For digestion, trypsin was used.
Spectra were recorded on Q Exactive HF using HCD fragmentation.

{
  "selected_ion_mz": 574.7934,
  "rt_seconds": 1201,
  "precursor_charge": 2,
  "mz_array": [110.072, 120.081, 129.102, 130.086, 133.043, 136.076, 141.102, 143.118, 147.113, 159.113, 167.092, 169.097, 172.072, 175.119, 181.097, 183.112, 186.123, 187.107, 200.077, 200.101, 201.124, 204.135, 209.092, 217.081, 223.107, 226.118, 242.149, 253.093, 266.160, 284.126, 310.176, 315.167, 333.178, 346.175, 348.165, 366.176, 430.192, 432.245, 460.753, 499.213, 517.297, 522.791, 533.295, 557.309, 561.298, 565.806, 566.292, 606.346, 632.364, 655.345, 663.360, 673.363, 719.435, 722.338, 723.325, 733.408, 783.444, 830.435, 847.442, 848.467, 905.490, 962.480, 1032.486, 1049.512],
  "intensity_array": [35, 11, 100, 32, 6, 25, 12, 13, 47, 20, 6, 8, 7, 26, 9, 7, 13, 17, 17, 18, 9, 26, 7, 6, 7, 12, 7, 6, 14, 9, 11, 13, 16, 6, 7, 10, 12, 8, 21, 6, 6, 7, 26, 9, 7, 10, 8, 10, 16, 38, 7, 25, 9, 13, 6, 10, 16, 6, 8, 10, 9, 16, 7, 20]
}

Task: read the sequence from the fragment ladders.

The precursor m/z of 574.7934 at charge 2+ translates to a neutral mass of 1147.572 Da.

From a start of water plus a proton (19.018), the y ions read from the C-terminal end:
y1 147.113: +128.095 = K
y2 204.135: +57.022 = G
y3 333.178: +129.043 = E
y4 432.245: +99.067 = V
y5 533.295: +101.050 = T
y6 632.364: +99.069 = V
y7 733.408: +101.044 = T
y8 847.442: +114.034 = N
y9 962.480: +115.038 = D
y10 1049.512: +87.032 = S
MH+ minus the last y ion: 99.07 = V

Calculated mass 1147.572 Da; matched peptide VSDNTVTVEGK.

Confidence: 0.99
Fragment ions:
* 129.102 = y1-H2O+
* 147.113 = y1+
* 130.086 = y1-NH3+
* 204.135 = y2+
* 533.295 = y5+
* 1049.512 = y10+
* 159.113 = a2+
* 187.107 = b2+
* 962.480 = y9+
* 632.364 = y6+
* 333.178 = y3+
* 186.123 = y2-H2O+
* 315.167 = y3-H2O+
* 430.192 = int. DNTV
* 733.408 = y7+
* 284.126 = b3-H2O+
* 169.097 = b2-H2O+
* 432.245 = y4+
* 847.442 = y8+
* 1032.486 = y10-NH3+
* 499.213 = b5-H2O+
* 830.435 = y8-NH3+